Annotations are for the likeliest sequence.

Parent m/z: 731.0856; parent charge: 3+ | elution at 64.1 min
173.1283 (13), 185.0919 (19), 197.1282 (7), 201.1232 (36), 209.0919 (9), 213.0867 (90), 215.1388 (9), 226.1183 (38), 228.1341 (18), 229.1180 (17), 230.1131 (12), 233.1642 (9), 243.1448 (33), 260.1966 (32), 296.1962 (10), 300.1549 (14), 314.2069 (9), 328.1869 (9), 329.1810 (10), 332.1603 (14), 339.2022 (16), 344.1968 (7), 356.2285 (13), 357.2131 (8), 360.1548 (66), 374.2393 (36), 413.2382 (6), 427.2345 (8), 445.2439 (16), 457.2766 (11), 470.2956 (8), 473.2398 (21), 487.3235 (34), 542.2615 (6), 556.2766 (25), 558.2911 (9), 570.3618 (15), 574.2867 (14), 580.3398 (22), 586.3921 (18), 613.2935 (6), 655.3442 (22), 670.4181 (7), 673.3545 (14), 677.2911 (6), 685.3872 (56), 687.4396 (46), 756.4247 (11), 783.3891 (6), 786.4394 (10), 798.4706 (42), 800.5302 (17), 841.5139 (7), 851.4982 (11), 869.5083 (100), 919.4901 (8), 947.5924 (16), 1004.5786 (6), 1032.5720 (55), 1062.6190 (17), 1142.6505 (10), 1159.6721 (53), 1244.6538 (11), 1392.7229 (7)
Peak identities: 260.1966 -> y2 +KL; 374.2393 -> y3 +N; 487.3235 -> y4 +L; 586.3921 -> y5 +V; 687.4396 -> y6 +T; 800.5302 -> y7 +I; 947.5924 -> y8 +F; 1062.6190 -> y9 +D; 1159.6721 -> y10 +P; 580.3398 -> y10 2+; 457.2766 -> b4; 570.3618 -> b5 +L; 685.3872 -> b6 +D; 798.4706 -> b7 +I; 869.5083 -> b8 +A; 1032.5720 -> b9 +Y; 1244.6538 -> b11 +PD; 356.2285 -> y3-H2O; 357.2131 -> y3-NH3; 470.2956 -> y4-NH3; 670.4181 -> y6-NH3; 1142.6505 -> y10-NH3; 851.4982 -> b8-H2O; 841.5139 -> a8; 1004.5786 -> a9; 173.1283 -> internal-TV-CO; 185.0919 -> internal-PD-CO; 197.1282 -> internal-IT-H2O; 201.1232 -> internal-TV; 213.0867 -> internal-PD; 215.1388 -> internal-IT; 228.1341 -> internal-QV; 229.1180 -> internal-LD; 230.1131 -> internal-TQ; 243.1448 -> internal-NK; 296.1962 -> internal-ITV-H2O; 300.1549 -> internal-DIA; 314.2069 -> internal-ITV; 328.1869 -> internal-VLD; 329.1810 -> internal-TQV; 332.1603 -> internal-AYP; 360.1548 -> internal-PDF; 413.2382 -> internal-LDIA; 445.2439 -> internal-IAYP; 473.2398 -> internal-PDFI; 574.2867 -> internal-PDFIT; 673.3545 -> internal-PDFITV
Ranked matches:
1. KTQVLDIAYPDFITVLNKL | 99%
Modified residues: none | Formula: C103H167N23O29 | Monoisotopic mass: 2190.2300 Da | Error: +2.3 ppm | Protein: 3-phosphoshikimate 1-carboxyvinyltransferase (aroA, A3DGD9) | Measured neutral mass: 2190.235 Da | Residues the ladder does not order: K1-V4, K18-L19

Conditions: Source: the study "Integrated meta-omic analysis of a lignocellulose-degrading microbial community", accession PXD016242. Sample conditions: organism: SEM1b microbial consortium (Ruminiclostridium thermocellum, Coprothermobacter proteolyticus, Methanothermobacter thermautotrophicus and others); material: cells from culture; medium: spruce cellulose medium; time: 23 h. Protease for the digest: trypsin. The instrument was Q Exactive, and the fragmentation method was HCD.